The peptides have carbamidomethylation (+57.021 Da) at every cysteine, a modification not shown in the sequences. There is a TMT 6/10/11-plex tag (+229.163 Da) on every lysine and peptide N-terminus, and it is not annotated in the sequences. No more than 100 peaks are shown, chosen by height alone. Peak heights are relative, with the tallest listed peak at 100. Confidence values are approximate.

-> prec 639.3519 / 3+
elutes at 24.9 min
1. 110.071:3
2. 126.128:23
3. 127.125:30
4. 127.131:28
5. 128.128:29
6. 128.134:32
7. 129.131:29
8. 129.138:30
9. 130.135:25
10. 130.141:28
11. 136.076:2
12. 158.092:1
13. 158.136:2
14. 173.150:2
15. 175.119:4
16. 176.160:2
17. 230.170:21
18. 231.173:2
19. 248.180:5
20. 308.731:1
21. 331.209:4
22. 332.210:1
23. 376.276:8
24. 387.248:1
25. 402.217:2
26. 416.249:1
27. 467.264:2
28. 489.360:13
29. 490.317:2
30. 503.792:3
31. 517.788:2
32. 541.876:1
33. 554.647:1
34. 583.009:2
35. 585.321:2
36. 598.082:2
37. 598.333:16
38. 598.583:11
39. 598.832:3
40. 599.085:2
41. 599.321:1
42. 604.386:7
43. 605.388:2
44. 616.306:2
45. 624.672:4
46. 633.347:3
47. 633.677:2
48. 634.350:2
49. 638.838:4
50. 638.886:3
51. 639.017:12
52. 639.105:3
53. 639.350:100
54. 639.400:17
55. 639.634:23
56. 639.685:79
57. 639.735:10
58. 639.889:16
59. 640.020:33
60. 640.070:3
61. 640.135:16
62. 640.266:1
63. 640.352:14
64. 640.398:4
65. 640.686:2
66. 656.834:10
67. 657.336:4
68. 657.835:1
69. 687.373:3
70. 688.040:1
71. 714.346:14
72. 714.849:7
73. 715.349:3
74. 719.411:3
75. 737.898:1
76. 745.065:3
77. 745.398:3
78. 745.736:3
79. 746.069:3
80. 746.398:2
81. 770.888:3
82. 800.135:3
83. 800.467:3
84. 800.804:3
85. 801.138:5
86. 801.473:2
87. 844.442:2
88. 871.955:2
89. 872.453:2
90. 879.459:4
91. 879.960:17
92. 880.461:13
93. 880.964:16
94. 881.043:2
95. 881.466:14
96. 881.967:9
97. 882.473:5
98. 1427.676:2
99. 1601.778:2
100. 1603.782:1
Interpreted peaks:
- y(1) +K, 376.28
- y(2) +I, 489.36
- y(3) +D, 604.39
- y(4) +D, 719.41
- b(3)++ +GKE, 387.25
- b(4)++ +C, 467.26
- b(5)++ +T, 517.79
- b(6)++ +Y, 599.32
- b(7)++ +D, 656.83
- b(8) +D, 1427.68
- b(8)++, 714.35
- b(9)++ +I, 770.89
- precursor-H2O+++, 633.35
- precursor+++, 639.35
- Y immonium, 136.08
- whole tag, 230.17
- tag reporter, 126.13
- tag reporter, 127.13
- tag reporter, 127.13
- tag reporter, 128.13
- tag reporter, 128.13
- tag reporter, 129.13
- tag reporter, 129.14
- tag reporter, 130.14
- tag reporter, 130.14
- whole tag isotope, 231.17
- y(3) isotope, 605.39
- precursor-H2O+++ isotope, 633.68
- precursor+++ isotope, 639.69
- precursor+++ 2nd isotope, 640.02
- b(7)++ isotope, 657.34
- b(7)++ 2nd isotope, 657.84
- b(8)++ isotope, 714.85
- b(8)++ 2nd isotope, 715.35
Suggested sequence: GKECTYDDIK
Probability: 99%
Monoisotopic mass: 1915.0329 Da; Matched intensity: 63%; Backbone bonds with an ion: 7 of 9; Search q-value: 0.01; From protein: Glyceraldehyde-3-phosphate dehydrogenase (D7RF64); Protein positions: 247-256; Order not shown by the fragments: G1-E3

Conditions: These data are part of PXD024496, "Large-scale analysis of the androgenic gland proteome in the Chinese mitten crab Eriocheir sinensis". In terms of species, the sample is from Eriocheir sinensis. Androgenic glands ground in liquid nitrogen, sonicated in lysis buffer, proteins digested; peptides likely fractionated and analysed by LC-MS/MS on a Q Exactive HF. The sample: material: androgenic gland. The protein sample was treated with trypsin for digestion. Note that the data were acquired on Q Exactive HF with HCD fragmentation.